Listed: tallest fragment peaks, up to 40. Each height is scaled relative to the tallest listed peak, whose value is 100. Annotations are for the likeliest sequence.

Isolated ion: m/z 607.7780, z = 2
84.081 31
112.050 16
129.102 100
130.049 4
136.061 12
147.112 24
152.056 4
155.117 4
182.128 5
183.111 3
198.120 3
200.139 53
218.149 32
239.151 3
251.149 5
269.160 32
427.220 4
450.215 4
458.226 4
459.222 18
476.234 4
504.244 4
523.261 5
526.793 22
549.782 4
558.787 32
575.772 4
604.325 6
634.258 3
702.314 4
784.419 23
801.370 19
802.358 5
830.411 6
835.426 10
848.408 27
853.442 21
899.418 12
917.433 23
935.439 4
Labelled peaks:
147.112 → y1 +K
218.149 → y2 +A
476.234 → y4 +EE
604.325 → y5 +K
848.408 → y7 +PM[Oxidation]
200.139 → b2 +AK
129.102 → y1-18
458.226 → y4-18
784.419 → y7-64
830.411 → y7-18
917.433 → y8-98
459.222 → y8-98^2
523.261 → y9-98^2
182.128 → b2-18
183.111 → b2-17
269.160 → b3-98
899.418 → b8-98
450.215 → b8-98^2
558.787 → precursor-98^2
575.772 → precursor-64^2
702.314 → internal-PM[Oxidation]KEEA
84.081 → imm K-17
Proposed peptide: AKS[Phospho]PM[Oxidation]KEEAK 99%
Modifications: phosphorylation on S3 and oxidation on M5
Chemical formula: C47H84N13O20PS
Intensity explained: 75%
Bond coverage: 6 of 9
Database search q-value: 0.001
Measured neutral mass: 1213.541 Da
Order not fixed by the main ion series: A1-K2, P4-M5

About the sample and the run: Organisms in this study: Macaca mulatta and Rattus norvegicus. Sample conditions: material: dorsolateral prefrontal cortex; time: 15.5 years of age; age group: young; extract: heat-stable fraction, TiO2 phosphopeptide enrichment. Protein digestion was performed with trypsin. Note that the instrument was Q Exactive.